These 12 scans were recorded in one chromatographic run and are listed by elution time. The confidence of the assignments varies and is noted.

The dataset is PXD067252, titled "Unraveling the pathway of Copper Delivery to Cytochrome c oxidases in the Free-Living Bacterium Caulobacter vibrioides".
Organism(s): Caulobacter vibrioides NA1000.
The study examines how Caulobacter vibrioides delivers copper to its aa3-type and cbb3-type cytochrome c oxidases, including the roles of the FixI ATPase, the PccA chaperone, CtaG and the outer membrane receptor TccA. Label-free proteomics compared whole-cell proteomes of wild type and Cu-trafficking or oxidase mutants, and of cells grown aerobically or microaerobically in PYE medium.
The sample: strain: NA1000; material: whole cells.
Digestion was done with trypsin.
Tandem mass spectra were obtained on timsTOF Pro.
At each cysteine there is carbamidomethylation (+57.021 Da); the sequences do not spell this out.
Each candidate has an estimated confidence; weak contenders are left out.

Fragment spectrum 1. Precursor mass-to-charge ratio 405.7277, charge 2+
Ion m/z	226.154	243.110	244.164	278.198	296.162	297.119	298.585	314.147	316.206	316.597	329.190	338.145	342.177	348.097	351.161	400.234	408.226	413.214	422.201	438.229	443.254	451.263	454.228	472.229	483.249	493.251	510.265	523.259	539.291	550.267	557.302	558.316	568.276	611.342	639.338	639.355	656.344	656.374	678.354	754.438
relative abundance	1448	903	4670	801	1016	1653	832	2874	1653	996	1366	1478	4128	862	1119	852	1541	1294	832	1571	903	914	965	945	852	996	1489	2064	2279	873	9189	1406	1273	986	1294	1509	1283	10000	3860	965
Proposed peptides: {"GPVNQAPK": 0.99}
Ions assigned:
226.154 a3
244.164 y2
314.147 internal NQA
342.177 internal VNQ
351.161 b4-NH3
413.214 internal VNQA
443.254 y4
510.265 internal PVNQA
550.267 b6-NH3
557.302 y5
639.338 y6-NH3
656.374 y6

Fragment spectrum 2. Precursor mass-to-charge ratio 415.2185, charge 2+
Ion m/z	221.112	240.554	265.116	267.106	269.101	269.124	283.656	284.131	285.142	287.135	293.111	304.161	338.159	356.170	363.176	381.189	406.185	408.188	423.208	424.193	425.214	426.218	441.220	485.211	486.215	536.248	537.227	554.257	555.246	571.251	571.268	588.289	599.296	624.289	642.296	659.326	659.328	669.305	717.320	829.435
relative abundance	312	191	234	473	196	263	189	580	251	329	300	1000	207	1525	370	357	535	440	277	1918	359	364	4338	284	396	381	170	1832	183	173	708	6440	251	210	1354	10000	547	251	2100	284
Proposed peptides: {"GLAFHER": 0.99}
Ions assigned:
267.106 internal HE
287.135 y2-NH3
304.161 y2
356.170 internal AFH
423.208 y3-H2O
424.193 y3-NH3
441.220 y3
485.211 internal AFHE
571.268 y4-NH3
588.289 y4
642.296 y5-NH3
659.326 y5
829.435 precursor

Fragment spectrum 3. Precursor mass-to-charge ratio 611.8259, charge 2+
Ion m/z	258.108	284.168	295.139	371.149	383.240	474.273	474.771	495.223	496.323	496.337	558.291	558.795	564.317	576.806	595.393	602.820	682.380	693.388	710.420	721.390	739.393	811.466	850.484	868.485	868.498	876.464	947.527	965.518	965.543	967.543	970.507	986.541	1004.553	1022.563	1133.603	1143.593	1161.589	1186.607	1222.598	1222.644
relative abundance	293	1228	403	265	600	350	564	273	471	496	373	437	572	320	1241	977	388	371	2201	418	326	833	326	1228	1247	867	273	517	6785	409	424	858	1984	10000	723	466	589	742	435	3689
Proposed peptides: {"AEGVFTLSAATR": 0.70}
Ions assigned:
258.108 b3
474.273 y9-H2O 2+
602.820 precursor-H2O 2+
876.464 b9
947.527 y9-H2O
965.543 y9
1004.553 y10-H2O
1022.563 y10
1133.603 y11-H2O
1222.644 precursor

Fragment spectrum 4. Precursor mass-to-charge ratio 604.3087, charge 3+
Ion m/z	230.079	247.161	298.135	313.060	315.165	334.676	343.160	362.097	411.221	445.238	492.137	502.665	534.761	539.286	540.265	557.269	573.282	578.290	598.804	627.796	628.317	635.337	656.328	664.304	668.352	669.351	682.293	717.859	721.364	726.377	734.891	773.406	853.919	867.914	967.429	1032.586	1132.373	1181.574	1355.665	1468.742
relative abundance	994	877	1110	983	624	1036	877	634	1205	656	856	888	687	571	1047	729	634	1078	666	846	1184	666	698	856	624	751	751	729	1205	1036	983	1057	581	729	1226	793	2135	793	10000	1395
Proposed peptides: {"DNLITVSEGVDHREAR": 0.90}
Ions assigned:
230.079 b2
315.165 a3
343.160 b3
534.761 y9 2+
539.286 b5-H2O
540.265 b5-NH3
578.290 y10 2+
668.352 y5
726.377 b7-NH3
734.891 y13 2+
1355.665 y12
1468.742 y13

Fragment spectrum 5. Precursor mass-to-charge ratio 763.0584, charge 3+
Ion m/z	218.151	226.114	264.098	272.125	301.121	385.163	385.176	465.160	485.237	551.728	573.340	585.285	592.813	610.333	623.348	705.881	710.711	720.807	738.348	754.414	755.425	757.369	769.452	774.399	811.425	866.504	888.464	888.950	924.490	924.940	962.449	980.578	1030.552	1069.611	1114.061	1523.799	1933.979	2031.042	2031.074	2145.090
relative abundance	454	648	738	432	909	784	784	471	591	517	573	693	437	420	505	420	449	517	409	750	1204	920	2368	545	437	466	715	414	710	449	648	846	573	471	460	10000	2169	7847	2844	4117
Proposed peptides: {"AANPSAEVTYVDGKDPVAAAAAAK": 0.90}
Ions assigned:
218.151 y2
272.125 internal VDG
573.340 y7
585.285 internal PSAEVT
592.813 y13 2+
757.369 precursor-NH3 3+
769.452 y9
774.399 y16 2+
888.464 y18 2+
1069.611 y12
1933.979 y20
2031.042 y21
2145.090 y22

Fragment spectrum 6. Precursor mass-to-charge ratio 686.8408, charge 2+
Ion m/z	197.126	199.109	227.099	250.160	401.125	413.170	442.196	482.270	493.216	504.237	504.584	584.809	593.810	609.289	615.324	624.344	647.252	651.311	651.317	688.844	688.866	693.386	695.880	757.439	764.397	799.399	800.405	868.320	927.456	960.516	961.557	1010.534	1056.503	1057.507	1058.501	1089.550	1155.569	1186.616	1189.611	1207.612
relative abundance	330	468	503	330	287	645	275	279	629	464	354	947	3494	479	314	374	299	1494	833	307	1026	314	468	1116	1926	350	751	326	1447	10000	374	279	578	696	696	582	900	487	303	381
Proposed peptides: {"GEPEPVIFEEAR": 0.99}
Ions assigned:
413.170 b4
504.237 y4
584.809 y10-H2O 2+
593.810 y10 2+
609.289 b6
651.311 y5
764.397 y6
960.516 y8
1089.550 y9
1186.616 y10

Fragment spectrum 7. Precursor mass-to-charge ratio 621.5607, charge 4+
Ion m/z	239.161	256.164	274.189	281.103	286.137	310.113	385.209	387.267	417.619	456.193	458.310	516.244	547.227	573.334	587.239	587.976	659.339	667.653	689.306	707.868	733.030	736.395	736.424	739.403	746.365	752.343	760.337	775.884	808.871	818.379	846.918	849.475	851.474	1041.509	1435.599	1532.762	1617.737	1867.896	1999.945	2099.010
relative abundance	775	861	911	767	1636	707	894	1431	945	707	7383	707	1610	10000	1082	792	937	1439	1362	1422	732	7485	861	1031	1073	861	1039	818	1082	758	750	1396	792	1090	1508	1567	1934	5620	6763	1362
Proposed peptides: {"VVGEVMGNFHPHGDASIYDALVR": 0.90}
Ions assigned:
256.164 b3
274.189 y2
286.137 internal VGE
310.113 internal HGD
385.209 b4
387.267 y3
458.310 y4
573.334 y5
736.395 y6
775.884 y14 2+
808.871 b16-H2O 2+
849.475 y7
1041.509 y19-NH3 2+
1532.762 y14-H2O
1617.737 b16-NH3
1999.945 y18
2099.010 y19

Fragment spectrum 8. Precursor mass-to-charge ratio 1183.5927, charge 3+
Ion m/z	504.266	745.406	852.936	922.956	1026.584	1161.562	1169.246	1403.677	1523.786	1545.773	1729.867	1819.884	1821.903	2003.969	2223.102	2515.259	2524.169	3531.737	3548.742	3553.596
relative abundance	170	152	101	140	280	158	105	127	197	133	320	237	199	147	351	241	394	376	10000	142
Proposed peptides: {"EVAVHPSANEPPVTIYDPSGPYSDPAIQIDIEK": 0.60}
Ions assigned:
504.266 y4
745.406 y6
852.936 b16 2+
922.956 y17 2+
1026.584 y9
1523.786 b15-H2O
1545.773 y14
1729.867 y16
1819.884 b17
2003.969 b19
2515.259 y23
3548.742 precursor

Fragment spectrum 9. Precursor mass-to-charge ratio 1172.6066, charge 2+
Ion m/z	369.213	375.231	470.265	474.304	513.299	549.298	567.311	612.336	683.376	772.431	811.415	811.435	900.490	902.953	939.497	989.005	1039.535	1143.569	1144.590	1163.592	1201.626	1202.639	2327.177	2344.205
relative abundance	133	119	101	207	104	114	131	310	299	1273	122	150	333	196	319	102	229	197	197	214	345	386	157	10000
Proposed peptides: {"GPITTAAAGAQGFPGFQPSNVLSR": 0.90}
Ions assigned:
369.213 b4
375.231 y3
470.265 b5
474.304 y4
612.336 b7
683.376 b8
772.431 y7
811.435 b10
900.490 y8
939.497 b11
1143.569 b13
1163.592 precursor-H2O 2+
1201.626 y11
1202.639 y11 isotope
2344.205 precursor

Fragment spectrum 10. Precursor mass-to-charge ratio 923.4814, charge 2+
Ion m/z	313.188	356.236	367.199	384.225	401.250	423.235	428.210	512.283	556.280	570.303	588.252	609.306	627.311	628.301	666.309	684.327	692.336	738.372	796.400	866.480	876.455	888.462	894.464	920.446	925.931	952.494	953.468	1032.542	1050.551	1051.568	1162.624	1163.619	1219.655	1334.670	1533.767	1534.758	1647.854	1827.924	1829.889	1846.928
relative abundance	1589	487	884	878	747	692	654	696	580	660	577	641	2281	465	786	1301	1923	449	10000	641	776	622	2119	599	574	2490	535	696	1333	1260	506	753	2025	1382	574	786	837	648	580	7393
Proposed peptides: {"AQIAQDGPIGVPEFFTR": 0.99}
Ions assigned:
313.188 b3
367.199 b4-NH3
384.225 b4
423.235 y3
512.283 b5
570.303 y4
609.306 b6-H2O
627.311 b6
684.327 b7
796.400 y6
876.455 b9-H2O
894.464 b9
952.494 y8
1032.542 b11-H2O
1050.551 b11
1162.624 y10
1219.655 y11
1334.670 y12
1533.767 y14
1534.758 y14 isotope

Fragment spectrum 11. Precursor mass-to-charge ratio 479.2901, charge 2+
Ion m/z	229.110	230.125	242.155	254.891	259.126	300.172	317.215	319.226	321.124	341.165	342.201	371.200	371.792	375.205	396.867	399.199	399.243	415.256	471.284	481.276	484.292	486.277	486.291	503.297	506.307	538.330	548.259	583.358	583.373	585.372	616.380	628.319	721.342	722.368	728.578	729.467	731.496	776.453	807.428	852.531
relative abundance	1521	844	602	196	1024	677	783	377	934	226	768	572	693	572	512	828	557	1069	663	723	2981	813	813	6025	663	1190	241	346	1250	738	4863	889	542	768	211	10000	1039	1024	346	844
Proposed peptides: {"DLLLWAVK": 0.98}
Ions assigned:
300.172 internal LW
317.215 y3
342.201 b3
484.292 internal LLWA
486.277 y4-NH3
503.297 y4
616.380 y5
729.467 y6

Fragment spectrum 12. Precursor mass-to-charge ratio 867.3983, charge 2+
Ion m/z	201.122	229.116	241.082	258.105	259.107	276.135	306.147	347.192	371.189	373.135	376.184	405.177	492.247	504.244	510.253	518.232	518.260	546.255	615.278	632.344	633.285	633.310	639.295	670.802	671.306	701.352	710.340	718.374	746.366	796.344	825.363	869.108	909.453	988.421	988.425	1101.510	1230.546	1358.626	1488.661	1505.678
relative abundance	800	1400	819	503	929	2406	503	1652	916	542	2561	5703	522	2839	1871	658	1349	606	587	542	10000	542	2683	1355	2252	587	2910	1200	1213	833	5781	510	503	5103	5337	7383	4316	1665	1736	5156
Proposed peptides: {"DIFQEIYDAEYAEK": 0.99}
Ions assigned:
201.122 a2
229.116 b2
276.135 internal FQ
347.192 y3
371.189 internal QEI
376.184 b3
405.177 internal FQE
492.247 y4-H2O
504.244 b4
510.253 y4
518.260 internal IFQE
615.278 b5-H2O
633.285 b5
639.295 y5
670.802 y11-H2O 2+
671.306 y11-NH3 2+
710.340 y6
718.374 a6
746.366 b6
825.363 y7
909.453 b7
988.425 y8
1101.510 y9
1230.546 y10
1358.626 y11
1488.661 y12-NH3
1505.678 y12